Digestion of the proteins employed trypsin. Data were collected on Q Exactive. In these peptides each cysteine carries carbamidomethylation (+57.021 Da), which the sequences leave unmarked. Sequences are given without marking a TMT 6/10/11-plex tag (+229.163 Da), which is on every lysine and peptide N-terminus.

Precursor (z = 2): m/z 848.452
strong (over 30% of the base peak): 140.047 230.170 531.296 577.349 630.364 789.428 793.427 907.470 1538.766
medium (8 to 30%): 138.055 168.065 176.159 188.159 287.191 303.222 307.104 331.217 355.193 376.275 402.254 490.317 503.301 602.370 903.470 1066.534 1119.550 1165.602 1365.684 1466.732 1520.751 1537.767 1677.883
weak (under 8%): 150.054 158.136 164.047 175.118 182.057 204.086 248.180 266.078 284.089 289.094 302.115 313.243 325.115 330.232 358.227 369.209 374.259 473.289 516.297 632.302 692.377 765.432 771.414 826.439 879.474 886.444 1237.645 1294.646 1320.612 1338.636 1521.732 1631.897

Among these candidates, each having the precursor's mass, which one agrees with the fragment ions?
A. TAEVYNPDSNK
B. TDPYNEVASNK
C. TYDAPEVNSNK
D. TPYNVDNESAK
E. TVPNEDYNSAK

Answer: A
Matched b and y ion counts: 18 for A, 7 for B, 7 for C, 4 for D and 4 for E.

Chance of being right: 99%
Assignments: 230.170 [whole tag] | 303.222 [a_1] | 331.217 [b_1] | 374.259 [a_2] | 376.275 [y_1] | 402.254 [b_2] | 473.289 [y_2-NH3] | 490.317 [y_2] | 503.301 [a_3] | 531.296 [b_3] | 577.349 [y_3] | 602.370 [a_4] | 630.364 [b_4] | 692.377 [y_4] | 765.432 [a_5] | 771.414 [y_5-H2O] | 789.428 [y_5] | 793.427 [b_5] | 879.474 [a_6] | 886.444 [y_6-NH3] | 903.470 [y_6] | 907.470 [b_6] | 1066.534 [y_7] | 1119.550 [b_8] | 1165.602 [y_8] | 1294.646 [y_9] | 1320.612 [b_10] | 1365.684 [y_10]